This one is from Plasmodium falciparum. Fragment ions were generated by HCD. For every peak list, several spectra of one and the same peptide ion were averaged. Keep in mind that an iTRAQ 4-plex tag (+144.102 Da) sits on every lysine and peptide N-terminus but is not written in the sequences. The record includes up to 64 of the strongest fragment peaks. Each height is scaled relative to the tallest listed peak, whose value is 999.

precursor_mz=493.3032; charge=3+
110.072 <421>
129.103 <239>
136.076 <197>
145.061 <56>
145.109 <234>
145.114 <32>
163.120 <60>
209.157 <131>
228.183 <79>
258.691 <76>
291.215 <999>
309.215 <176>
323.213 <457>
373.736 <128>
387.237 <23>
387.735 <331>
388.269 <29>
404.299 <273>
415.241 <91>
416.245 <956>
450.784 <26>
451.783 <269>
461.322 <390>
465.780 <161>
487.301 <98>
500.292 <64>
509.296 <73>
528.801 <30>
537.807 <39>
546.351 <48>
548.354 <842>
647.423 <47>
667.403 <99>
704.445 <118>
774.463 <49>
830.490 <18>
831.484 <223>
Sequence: KVEEGVSGLK
ID confidence: 0.99
Elemental formula: C57[13C]9H116N15[15N]3O19
Calculated monoisotopic mass: 1476.8877 Da
Intensity explained: 74%
Bonds covered: 9 of 9
Fragment ions: 145.061 is int SG; 145.109 is tag ion; 209.157 is b1 2+; 258.691 is b2 2+; 291.215 is y1; 323.213 is b3 2+; 387.735 is b4 2+; 404.299 is y2; 416.245 is b5 2+; 461.322 is y3; 465.780 is b6 2+; 487.301 is p-H2O 3+; 500.292 is b7-H2O 2+; 509.296 is b7 2+; 528.801 is b8-H2O 2+; 537.807 is b8 2+; 548.354 is y4; 647.423 is y5; 704.445 is y6; 774.463 is b4; 831.484 is b5